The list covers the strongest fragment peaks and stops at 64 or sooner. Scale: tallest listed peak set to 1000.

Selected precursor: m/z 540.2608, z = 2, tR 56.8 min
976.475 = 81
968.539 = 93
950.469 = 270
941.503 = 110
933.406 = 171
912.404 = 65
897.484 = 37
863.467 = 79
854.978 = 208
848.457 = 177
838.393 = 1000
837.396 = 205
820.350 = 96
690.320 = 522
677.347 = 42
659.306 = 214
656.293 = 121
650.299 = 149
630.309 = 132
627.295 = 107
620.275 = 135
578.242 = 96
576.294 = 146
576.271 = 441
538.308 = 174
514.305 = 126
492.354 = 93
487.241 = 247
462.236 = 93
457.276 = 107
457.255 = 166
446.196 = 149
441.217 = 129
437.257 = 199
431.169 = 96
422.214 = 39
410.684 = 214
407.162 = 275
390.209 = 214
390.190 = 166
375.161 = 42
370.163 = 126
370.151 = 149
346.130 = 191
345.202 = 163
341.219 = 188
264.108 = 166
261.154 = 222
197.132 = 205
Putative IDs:
1. ELFNWENK (confidence 99%)
Mods: none | Calculated mass: 1078.5084 Da | Error: -1.2 ppm | Share of listed intensity explained: 25% | Cleavages seen: 6 of 7 | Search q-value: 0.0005 | Protein: Heat shock protein Hsp20 (SAMN05444388_11620, A0A1M5V7A3) | Species: Flavobacterium johnsoniae | Residues the ladder does not order: F3-N4
Matched peaks: 261.154 = y2 | 410.684 = y6-NH3^2 | 576.271 = y4 | 690.320 = b5 | 820.350 = y6-NH3 | 837.396 = y6 | 933.406 = b7 | 950.469 = y7

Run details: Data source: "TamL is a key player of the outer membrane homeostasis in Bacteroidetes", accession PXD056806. Origin (species): Flavobacterium johnsoniae. The sample: medium: CYE medium. Proteins were proteolysed with trypsin. Measured on timsTOF Pro.